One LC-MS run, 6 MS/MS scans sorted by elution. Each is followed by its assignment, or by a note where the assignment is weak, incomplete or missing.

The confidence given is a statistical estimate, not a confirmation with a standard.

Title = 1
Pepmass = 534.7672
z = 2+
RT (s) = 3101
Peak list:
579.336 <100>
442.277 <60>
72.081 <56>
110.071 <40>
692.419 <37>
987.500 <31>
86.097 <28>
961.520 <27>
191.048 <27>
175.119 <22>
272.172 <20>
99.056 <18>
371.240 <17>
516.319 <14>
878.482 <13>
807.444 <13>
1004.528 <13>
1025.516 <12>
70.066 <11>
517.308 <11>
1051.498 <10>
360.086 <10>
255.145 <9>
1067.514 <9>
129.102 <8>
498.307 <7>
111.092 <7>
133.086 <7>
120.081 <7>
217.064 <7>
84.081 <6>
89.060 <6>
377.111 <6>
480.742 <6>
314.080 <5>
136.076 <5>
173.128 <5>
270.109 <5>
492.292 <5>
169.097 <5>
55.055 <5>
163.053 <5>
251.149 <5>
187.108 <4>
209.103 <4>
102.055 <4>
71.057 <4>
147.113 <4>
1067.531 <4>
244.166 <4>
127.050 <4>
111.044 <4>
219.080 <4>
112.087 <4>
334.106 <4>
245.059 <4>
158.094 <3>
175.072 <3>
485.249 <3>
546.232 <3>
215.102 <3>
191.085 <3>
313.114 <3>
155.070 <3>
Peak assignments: 175.119 y1 +R, 272.172 y2 +P, 371.240 y3 +V, 442.277 y4 +A, 579.336 y5 +H, 692.419 y6 +L, 807.444 y7 +D, 878.482 y8 +A, 191.048 b1 +[+43.0058]-M[+15.9949], 377.111 b3 +AD, 158.094 y1-NH3, 255.145 y2-NH3, 313.114 b3-CH4SO, 163.053 a1, 209.103 int. HA, 251.149 int. LH, 70.066 Imm-P, 72.081 Imm-V, 86.097 Imm-L/I, 110.071 Imm-H, 112.087 Imm-R-NH3
Leading candidate: [+43.0058]-M[+15.9949]ADLHAVPR (confidence 90%)

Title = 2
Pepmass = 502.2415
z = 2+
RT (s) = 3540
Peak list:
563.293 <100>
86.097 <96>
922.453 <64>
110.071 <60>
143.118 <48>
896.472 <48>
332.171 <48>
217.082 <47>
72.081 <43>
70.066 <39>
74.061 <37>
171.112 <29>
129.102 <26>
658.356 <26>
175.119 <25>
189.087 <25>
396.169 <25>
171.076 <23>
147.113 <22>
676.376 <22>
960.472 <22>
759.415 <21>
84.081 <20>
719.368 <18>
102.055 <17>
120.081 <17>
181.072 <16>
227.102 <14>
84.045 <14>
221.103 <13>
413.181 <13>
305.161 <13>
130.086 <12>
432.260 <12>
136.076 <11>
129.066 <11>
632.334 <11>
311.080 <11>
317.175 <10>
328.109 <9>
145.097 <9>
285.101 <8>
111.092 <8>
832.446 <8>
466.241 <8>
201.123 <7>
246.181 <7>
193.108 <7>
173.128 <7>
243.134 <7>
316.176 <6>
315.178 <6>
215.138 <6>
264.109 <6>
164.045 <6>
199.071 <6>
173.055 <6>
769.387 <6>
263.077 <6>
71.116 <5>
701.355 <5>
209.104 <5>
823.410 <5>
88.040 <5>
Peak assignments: 147.113 y1 +K, 246.181 y2 +V, 432.260 y3 +W, 658.356 y5 +PE, 217.082 b2 +TD, 129.102 y1-H2O, 130.086 y1-NH3, 769.387 y6-H2O, 199.071 b2-H2O, 74.061 a1, 189.087 a2, 413.181 int. PEW, 70.066 Imm-P, 72.081 Imm-V, 84.045 Imm-E-H2O, 84.081 Imm-K-NH3, 88.040 Imm-D, 102.055 Imm-E
Leading candidate: TDEPEWVK (confidence 90%)

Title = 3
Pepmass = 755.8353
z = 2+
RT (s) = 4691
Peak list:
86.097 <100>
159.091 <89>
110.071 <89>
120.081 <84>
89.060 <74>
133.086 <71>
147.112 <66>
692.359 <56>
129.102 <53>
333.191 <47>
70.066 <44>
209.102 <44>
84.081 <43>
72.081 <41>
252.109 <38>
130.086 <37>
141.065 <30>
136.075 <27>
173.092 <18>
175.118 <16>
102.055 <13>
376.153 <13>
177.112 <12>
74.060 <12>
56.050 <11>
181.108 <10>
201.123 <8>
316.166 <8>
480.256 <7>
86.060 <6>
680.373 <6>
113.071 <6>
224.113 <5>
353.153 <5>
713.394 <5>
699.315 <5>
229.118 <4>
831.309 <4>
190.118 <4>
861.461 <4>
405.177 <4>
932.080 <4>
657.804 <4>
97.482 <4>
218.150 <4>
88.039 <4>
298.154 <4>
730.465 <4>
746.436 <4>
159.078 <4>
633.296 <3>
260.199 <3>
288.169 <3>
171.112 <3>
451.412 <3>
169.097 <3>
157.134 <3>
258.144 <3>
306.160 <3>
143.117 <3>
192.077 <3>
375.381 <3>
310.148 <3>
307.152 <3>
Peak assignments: 147.112 y1 +K, 333.191 y2 +W, 480.256 y3 +F, 680.373 y5 +VT, 252.109 b2 +[+43.0058]-AH, 353.153 b3 +T, 831.309 b7, 129.102 y1-H2O, 130.086 y1-NH3, 316.166 y2-NH3, 224.113 a2, 201.123 int. VT, 72.081 Imm-V, 74.060 Imm-T, 84.081 Imm-K-NH3, 88.039 Imm-D, 110.071 Imm-H, 120.081 Imm-F, 159.091 Imm-W
Leading candidate: [+43.0058]-AHTM[+15.9949]TDDVTFWK (confidence 60%) or none of these (confidence 40%)

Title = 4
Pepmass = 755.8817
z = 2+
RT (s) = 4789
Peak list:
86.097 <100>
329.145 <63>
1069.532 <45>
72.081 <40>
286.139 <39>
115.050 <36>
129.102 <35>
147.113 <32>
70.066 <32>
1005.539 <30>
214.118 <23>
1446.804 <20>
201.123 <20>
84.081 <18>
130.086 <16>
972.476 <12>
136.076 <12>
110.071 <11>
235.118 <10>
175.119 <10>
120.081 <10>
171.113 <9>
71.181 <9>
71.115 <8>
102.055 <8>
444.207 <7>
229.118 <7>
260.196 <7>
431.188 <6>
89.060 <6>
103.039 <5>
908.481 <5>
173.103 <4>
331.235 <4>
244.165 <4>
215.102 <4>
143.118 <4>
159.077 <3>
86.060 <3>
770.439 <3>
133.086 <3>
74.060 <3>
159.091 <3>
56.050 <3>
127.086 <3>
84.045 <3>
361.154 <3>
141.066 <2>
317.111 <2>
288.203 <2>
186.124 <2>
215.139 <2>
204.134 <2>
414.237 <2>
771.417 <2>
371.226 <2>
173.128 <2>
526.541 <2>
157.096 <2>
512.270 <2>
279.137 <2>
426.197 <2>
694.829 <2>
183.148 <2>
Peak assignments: 147.113 y1 +K, 260.196 y2 +L, 331.235 y3 +A, 972.476 y8, 1069.532 y9 +P, 115.050 b1 +[+43.0058]-A, 214.118 b2 +V, 329.145 b3 +D, 129.102 y1-H2O, 130.086 y1-NH3, 908.481 y8-CH4SO, 1005.539 y9-CH4SO, 186.124 a2, 201.123 int. DI-CO, 215.102 int. VD, 229.118 int. DI, 235.118 int. PH, 70.066 Imm-P, 72.081 Imm-V, 84.045 Imm-E-H2O, 84.081 Imm-K-NH3, 86.097 Imm-L/I, 102.055 Imm-E, 110.071 Imm-H
Leading candidate: [+43.0058]-AVDIPHM[+15.9949]DIEALK (confidence 90%)

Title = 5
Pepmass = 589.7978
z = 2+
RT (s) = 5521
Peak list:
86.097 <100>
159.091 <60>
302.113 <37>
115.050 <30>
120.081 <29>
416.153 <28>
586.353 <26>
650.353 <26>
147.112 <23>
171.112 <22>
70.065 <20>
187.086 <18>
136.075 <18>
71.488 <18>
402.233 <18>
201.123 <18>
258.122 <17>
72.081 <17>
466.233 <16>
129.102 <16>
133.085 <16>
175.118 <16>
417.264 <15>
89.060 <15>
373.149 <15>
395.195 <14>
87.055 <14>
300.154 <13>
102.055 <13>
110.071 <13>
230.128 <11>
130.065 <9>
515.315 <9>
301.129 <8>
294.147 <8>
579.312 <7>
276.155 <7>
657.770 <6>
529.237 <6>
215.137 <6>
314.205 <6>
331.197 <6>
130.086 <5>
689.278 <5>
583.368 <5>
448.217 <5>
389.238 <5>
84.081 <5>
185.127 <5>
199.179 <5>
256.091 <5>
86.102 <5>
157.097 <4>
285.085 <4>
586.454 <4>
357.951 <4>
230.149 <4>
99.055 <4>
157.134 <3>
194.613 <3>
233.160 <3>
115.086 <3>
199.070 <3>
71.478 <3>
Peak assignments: 147.112 y1 +K, 294.147 y2 +M[+15.9949], 395.195 y3 +T, 466.233 y4 +A, 579.312 y5 +I, 650.353 y6 +A, 115.050 b1 +[+43.0058]-A, 301.129 b2 +W, 416.153 b3 +D, 529.237 b4 +I, 129.102 y1-H2O, 130.086 y1-NH3, 230.149 y2-CH4SO, 331.197 y3-CH4SO, 402.233 y4-CH4SO, 448.217 y4-H2O, 515.315 y5-CH4SO, 586.353 y6-CH4SO, 87.055 a1, 300.154 int. DIA, 84.081 Imm-K-NH3, 86.097 Imm-L/I, 159.091 Imm-W
Leading candidate: [+43.0058]-AWDIAIATM[+15.9949]K (confidence 85%) or none of these (confidence 15%)

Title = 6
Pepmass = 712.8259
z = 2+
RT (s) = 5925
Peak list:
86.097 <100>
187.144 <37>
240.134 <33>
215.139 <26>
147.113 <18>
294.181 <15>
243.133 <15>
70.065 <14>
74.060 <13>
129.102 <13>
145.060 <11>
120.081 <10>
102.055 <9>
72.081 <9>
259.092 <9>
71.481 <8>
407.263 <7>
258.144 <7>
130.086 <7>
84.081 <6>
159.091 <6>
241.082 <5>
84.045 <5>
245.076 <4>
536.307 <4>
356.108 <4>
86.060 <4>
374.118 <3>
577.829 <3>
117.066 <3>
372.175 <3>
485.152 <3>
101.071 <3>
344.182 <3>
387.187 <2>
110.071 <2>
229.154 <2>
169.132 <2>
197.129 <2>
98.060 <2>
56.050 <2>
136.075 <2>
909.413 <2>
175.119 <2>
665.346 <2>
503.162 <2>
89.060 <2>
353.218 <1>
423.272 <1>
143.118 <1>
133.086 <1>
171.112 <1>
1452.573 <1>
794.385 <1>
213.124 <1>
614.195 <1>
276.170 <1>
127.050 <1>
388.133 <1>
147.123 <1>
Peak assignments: 147.113 y1 +K, 294.181 y2 +F, 407.263 y3 +L, 536.307 y4 +E, 665.346 y5 +E, 794.385 y6 +E, 909.413 y7 +D, 145.060 b1 +[+43.0058]-T, 258.144 b2 +L, 387.187 b3 +E, 129.102 y1-H2O, 130.086 y1-NH3, 276.170 y2-H2O, 240.134 b2-H2O, 117.066 a1, 215.139 int. LE-CO, 241.082 int. EE-H2O, 243.133 int. LE, 245.076 int. ED, 259.092 int. EE, 356.108 int. EED-H2O, 372.175 int. LEE, 374.118 int. EED, 388.133 int. EEE, 503.162 int. EEDE, 74.060 Imm-T, 84.045 Imm-E-H2O, 84.081 Imm-K-NH3, 86.097 Imm-L/I, 102.055 Imm-E, 120.081 Imm-F
Leading candidate: [+43.0058]-TLEEDEEELFK (confidence 90%)

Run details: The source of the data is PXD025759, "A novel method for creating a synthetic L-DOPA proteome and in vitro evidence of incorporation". This one is from Homo sapiens. Experimental condition: strain: SH-SY5Y; material: cell lysate tryptic digest (pooled, untreated cells); treatment: tyrosinase conversion; dose: tyrosinase:peptide 2:1. Enzyme: trypsin. Note that the instrument was Q Exactive.